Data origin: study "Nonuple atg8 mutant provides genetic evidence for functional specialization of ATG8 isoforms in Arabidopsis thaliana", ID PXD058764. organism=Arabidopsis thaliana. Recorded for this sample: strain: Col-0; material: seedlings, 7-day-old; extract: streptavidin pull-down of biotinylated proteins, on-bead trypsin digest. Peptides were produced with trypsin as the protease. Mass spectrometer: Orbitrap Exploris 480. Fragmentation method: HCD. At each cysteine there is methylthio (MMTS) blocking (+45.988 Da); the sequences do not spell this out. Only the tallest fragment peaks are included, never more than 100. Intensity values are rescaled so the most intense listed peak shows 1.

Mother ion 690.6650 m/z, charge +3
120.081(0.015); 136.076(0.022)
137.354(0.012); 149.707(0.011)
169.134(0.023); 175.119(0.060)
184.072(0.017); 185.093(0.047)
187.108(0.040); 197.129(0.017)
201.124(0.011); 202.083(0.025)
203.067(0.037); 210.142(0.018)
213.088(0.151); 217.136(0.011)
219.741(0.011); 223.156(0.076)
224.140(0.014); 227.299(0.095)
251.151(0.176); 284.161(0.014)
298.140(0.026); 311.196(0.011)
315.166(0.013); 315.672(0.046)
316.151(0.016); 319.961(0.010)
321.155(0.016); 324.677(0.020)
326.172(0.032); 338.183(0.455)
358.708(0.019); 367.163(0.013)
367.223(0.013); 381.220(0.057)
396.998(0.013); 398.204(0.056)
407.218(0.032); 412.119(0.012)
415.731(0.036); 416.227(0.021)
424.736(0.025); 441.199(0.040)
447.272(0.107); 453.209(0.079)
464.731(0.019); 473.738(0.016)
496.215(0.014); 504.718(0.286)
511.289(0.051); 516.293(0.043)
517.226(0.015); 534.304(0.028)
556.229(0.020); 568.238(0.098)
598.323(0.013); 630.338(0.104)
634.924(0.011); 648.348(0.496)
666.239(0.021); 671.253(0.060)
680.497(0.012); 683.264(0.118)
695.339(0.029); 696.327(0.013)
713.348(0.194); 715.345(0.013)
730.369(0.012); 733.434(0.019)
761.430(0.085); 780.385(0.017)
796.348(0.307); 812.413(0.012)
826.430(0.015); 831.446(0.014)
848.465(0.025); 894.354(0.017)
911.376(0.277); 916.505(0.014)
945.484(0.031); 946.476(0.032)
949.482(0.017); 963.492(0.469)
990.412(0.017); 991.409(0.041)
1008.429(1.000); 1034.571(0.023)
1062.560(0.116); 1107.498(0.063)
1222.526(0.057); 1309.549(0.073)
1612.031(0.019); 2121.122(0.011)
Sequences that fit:
1) HLPVSNISDVPDLDDDYR: very strong, 99%
Mods: none
Chemical formula: C89H136N24O33
Calculated mass: 2068.9702 Da
Precursor error: +1.5 ppm
Matched intensity: 88%
Backbone bonds with an ion: 15 of 17
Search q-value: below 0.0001
From protein: 1-aminocyclopropane-1-carboxylate oxidase 4 (ACO4, Q06588)
Organism: Arabidopsis thaliana
Measured neutral mass: 2068.973 Da
Annotation: 175.119 [y1] | 338.183 [y2] | 453.209 [y3] | 568.238 [y4] | 683.264 [y5] | 796.348 [y6] | 911.376 [y7] | 1008.429 [y8] | 504.718 [y8^2] | 1107.498 [y9] | 1222.526 [y10] | 1309.549 [y11] | 251.151 [b2] | 447.272 [b4] | 224.140 [b4^2] | 534.304 [b5] | 648.348 [b6] | 324.677 [b6^2] | 761.430 [b7] | 381.220 [b7^2] | 848.465 [b8] | 424.736 [b8^2] | 963.492 [b9] | 1062.560 [b10] | 321.155 [y2-NH3] | 666.239 [y5-NH3] | 894.354 [y7-NH3] | 990.412 [y8-H2O] | 991.409 [y8-NH3] | 516.293 [b5-H2O] | 630.338 [b6-H2O] | 315.672 [b6-H2O^2] | 415.731 [b8-H2O^2] | 416.227 [b8-NH3^2] | 945.484 [b9-H2O] | 473.738 [b9-NH3^2] | 223.156 [a2] | 733.434 [a7] | 1034.571 [a10] | 169.134 [int PV-CO] | 184.072 [int SN-H2O] | 185.093 [int PD-CO] | 187.108 [int VS] | 197.129 [int PV] | 201.124 [int IS] | 202.083 [int SN] | 203.067 [int SD] | 213.088 [int PD] | 284.161 [int PVS] | 298.140 [int ISD-H2O] | 315.166 [int SNI] | 316.151 [int ISD] | 326.172 [int PDL] | 398.204 [int PVSN] | 441.199 [int PDLD] | 511.289 [int PVSNI] | 556.229 [int PDLDD] | 598.323 [int PVSNIS] | 671.253 [int PDLDDD] | 136.076 [Y immonium]